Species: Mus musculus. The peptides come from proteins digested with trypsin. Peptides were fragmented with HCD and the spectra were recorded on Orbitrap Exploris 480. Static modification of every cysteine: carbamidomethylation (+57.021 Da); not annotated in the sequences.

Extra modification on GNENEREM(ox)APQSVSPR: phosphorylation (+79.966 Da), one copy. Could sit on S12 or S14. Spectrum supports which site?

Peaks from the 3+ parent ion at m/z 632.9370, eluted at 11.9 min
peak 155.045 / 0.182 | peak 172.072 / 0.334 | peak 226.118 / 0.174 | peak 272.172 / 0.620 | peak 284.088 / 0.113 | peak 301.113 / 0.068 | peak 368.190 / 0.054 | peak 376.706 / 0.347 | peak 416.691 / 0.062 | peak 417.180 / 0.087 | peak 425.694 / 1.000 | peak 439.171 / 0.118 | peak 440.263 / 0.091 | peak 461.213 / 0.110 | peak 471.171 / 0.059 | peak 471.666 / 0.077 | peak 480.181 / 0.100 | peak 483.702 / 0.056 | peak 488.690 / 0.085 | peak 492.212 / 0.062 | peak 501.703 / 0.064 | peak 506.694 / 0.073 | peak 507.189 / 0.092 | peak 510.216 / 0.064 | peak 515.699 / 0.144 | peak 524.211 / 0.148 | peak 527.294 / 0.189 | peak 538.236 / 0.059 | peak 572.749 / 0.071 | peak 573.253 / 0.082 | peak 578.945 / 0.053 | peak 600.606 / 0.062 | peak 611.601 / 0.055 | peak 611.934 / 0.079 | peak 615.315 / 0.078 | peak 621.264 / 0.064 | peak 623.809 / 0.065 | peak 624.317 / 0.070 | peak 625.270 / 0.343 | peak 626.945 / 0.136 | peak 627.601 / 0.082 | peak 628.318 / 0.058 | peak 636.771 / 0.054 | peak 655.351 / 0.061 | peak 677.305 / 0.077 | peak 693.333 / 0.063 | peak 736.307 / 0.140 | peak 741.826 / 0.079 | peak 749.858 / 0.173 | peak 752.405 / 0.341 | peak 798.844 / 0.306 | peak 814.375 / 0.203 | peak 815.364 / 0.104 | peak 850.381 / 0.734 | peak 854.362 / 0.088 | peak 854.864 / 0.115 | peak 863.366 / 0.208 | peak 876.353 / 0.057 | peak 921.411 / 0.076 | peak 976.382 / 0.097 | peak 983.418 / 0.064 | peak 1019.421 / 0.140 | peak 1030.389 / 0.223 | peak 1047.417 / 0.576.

Modification at S14 explains y3 at 439.171 and y4 at 538.236; modification at S12 does not. The position is S14, as in GNENEREM(ox)APQSVS(ph)PR.

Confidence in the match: very strong
What each peak is: 155.05 -> b2-NH3, 172.07 -> b2, 226.12 -> PQ internal, 272.17 -> y2, 284.09 -> b3-NH3, 301.11 -> b3, 376.71 -> y7-H3PO4^2+, 416.69 -> y7-H2O^2+, 417.18 -> y7-NH3^2+, 425.69 -> y7^2+, 439.17 -> y3, 440.26 -> y4-H3PO4, 461.21 -> y8^2+, 480.18 -> b8-NH3^2+, 488.69 -> b8^2+, 515.70 -> b9-NH3^2+, 524.21 -> b9^2+, 527.29 -> y5-H3PO4, 538.24 -> y4, 611.60 -> prec-CH4SO^3+, 611.93 -> prec-CH4SO^3+ 13C, 625.27 -> y5, 628.32 -> y11-H3PO4^2+, 636.77 -> b11^2+, 655.35 -> y6-H3PO4, 677.31 -> y11^2+, 736.31 -> y6-NH3, 741.83 -> y12^2+, 749.86 -> y13-H3PO4^2+, 752.41 -> y7-H3PO4, 798.84 -> y13^2+, 814.38 -> y14-H3PO4^2+, 850.38 -> y7, 854.36 -> y14-H2O^2+, 854.86 -> y14-NH3^2+, 863.37 -> y14^2+, 921.41 -> y8, 976.38 -> b8, 983.42 -> b9-CH4SO, 1019.42 -> a9, 1030.39 -> b9-NH3, 1047.42 -> b9